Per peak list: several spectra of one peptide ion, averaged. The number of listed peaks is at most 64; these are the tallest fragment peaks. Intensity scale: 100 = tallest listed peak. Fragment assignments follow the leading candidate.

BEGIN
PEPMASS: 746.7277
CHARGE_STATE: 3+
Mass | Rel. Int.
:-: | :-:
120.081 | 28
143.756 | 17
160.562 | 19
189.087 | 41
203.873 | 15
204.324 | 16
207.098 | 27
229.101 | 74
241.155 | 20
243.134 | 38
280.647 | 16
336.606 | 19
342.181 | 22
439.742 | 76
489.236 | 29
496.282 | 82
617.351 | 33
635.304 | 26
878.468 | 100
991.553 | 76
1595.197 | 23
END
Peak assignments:
878.468 b9
991.553 b10
189.087 y2-H2O
207.098 y2
635.304 y6
342.181 PML internal
Best hit: VPSNPIAQALLEALGEPMLSTS (60%); or none of these (40%)

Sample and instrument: Sample from Escherichia coli. The spectra were recorded with HCD fragmentation.